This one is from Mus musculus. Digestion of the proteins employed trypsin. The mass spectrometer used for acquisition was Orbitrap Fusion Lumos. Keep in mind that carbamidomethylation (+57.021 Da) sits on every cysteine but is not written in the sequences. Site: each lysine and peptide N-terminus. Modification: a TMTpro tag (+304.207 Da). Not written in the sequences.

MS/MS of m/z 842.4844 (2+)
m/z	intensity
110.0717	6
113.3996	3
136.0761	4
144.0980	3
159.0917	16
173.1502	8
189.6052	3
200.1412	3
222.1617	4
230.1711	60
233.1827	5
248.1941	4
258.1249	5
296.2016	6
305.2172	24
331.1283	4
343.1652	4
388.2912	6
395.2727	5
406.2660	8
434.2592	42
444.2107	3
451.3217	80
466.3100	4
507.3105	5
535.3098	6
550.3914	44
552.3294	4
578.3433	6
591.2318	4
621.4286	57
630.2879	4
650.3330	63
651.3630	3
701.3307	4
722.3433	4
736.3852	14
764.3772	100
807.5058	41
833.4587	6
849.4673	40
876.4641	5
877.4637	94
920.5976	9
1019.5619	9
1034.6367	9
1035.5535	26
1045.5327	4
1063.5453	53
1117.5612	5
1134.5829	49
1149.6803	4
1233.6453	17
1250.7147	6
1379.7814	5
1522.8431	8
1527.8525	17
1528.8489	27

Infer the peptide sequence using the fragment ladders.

A neutral mass of 1682.954 Da follows from the precursor at m/z 842.4844 with charge 2+.

y fragments, read from the C-terminus, starting with one water and one proton (19.018):
y1 451.3217: +432.3039 = K(+304.21)
y2 550.3914: +99.0697 = V
y3 621.4286: +71.0372 = A
y4 807.5058: +186.0772 = W
y5 920.5976: +113.0918 = L/I
y6 1034.6367: +114.0391 = N
y8 1250.7147: +216.0780 = a gap (could be D + T, or E + S, in either order)
Beyond the last y ion, up to the whole peptide (MH+): 433.25 = E with the terminal +304.21

Reading from the N-terminal end, the b series starts at a proton (1.007):
b1 434.2592: +433.2519 = E with the terminal +304.21
b2 535.3098: +101.0506 = T
b3 650.3330: +115.0232 = D
b4 764.3772: +114.0442 = N
b5 877.4637: +113.0865 = L/I
b6 1063.5453: +186.0816 = W
b7 1134.5829: +71.0376 = A
b8 1233.6453: +99.0624 = V
Step from the final b ion to the whole peptide (MH+ - H2O): 432.31 = K(+304.21)

The matched peptide reads ETDNLWAVK and has a calculated mass of 1682.949 Da. These steps cannot tell L from I.

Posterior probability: 99%
Assigned peaks: 451.3217 is y1, 550.3914 is y2, 621.4286 is y3, 807.5058 is y4, 920.5976 is y5, 1034.6367 is y6, 1250.7147 is y8, 434.2592 is b1, 535.3098 is b2, 650.3330 is b3, 764.3772 is b4, 877.4637 is b5, 1063.5453 is b6, 1134.5829 is b7, 1233.6453 is b8, 1045.5327 is b6-H2O, 1117.5612 is b7-NH3, 406.2660 is a1, 507.3105 is a2, 736.3852 is a4, 849.4673 is a5, 1035.5535 is a6, 258.1249 is int WA, 331.1283 is int TDN, 343.1652 is int DNL, 444.2107 is int TDNL, 159.0917 is Imm-W, 305.2172 is intact tag